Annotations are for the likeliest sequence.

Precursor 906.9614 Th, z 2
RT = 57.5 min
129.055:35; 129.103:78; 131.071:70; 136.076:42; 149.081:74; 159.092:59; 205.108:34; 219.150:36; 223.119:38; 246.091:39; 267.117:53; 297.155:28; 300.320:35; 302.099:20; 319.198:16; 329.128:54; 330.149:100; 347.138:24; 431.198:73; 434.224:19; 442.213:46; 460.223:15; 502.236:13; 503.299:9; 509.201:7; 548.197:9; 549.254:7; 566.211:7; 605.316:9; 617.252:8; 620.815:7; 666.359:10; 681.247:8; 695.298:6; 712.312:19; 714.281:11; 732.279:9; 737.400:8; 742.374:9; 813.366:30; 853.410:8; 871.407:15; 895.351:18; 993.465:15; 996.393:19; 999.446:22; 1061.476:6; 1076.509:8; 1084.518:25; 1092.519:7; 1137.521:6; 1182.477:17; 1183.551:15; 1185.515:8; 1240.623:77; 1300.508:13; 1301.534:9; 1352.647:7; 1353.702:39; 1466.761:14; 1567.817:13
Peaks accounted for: y_1-18 = 129.103 | b_2 = 246.091 | b_3-18 = 329.128 | b_3 = 347.138 | b_4-18 = 442.213 | b_4 = 460.223 | y_5 = 605.316 | y_11(2+) = 620.815 | y_6 = 742.374 | y_7-18 = 853.410 | y_7 = 871.407 | y_9 = 1084.518 | y_11 = 1240.623 | y_12 = 1353.702 | y_13 = 1466.761 | y_14 = 1567.817
Putative peptide: NMTLIGVNVEHDELTK
How sure: 99%
Modifications: none | Theoretical neutral mass: 1811.9087 Da | Precursor error: -0.3 ppm | Backbone bonds with an ion: 8 of 15 | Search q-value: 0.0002 | Protein match: Mitochondrial-processing peptidase subunit alpha, putative (PF3D7_0523100, Q8I3N3) | Species: Plasmodium falciparum

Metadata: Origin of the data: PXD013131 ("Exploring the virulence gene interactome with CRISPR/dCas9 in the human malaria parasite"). The sample was taken from Plasmodium falciparum 3D7. Recorded for this sample: strain: 3D7. Protein digestion was performed with trypsin. The measurements used Q Exactive HF-X as the mass spectrometer and HCD for fragmentation.